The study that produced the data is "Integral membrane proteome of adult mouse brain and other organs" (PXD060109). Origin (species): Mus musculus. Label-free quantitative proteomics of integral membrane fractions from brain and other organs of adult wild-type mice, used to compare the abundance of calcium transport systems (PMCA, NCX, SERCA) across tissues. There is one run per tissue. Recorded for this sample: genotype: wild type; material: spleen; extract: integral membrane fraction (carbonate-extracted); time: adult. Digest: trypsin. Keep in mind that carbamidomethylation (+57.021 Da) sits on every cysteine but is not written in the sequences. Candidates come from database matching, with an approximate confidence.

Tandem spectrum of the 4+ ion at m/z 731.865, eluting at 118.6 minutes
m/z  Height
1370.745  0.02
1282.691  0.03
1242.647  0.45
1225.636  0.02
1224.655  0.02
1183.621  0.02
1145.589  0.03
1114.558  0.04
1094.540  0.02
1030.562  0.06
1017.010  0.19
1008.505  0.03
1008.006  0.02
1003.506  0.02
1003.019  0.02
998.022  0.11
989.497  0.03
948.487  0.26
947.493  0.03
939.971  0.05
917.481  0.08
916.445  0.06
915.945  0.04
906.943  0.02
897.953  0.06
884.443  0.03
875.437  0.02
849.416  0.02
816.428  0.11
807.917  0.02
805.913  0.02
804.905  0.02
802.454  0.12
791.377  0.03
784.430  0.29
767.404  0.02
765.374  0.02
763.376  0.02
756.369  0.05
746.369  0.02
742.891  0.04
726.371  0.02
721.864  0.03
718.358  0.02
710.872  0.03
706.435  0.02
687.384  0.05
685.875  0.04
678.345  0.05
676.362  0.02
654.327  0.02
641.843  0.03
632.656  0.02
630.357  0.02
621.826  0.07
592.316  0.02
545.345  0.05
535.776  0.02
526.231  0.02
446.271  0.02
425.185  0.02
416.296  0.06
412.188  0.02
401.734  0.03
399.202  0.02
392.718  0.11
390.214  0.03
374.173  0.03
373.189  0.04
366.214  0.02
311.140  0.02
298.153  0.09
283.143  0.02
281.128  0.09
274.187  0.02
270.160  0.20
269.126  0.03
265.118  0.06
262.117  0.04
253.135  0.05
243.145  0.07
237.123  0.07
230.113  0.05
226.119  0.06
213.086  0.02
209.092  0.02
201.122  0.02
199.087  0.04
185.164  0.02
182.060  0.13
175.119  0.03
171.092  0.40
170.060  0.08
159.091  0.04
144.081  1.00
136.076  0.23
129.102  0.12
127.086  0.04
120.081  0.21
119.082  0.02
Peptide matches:
  TQPLEHHNLLVCSVSDFYPGNIEVR | almost certain
Formula: C129H198N36O40S
Precursor neutral mass: 2923.431 Da
Order not shown by the fragments: T1-Q2, P3-L9, V14-D16, N21-E23
Peak assignments: imm. F (120.081); imm. Y (136.076); y1 (175.119); b2-NH3 (213.086); b2 (230.113); int(PGN) (269.126); y2 (274.187); int(LVC) (373.189); y7^2+ (392.718); b9^2+ (535.776); b10^2+ (592.316); y5 (630.357); b11^2+ (641.843); y6 (687.384); b12^2+ (721.864); b13-H2O^2+ (756.369); b13^2+ (765.374); y7-NH3 (767.404); y7 (784.430); b14-H2O^2+ (805.913); b15-H2O^2+ (849.416); b16-H2O^2+ (906.943); b16^2+ (915.945); b16^2+ 13C (916.445); y8 (947.493); b10 (1183.621); b11 (1282.691)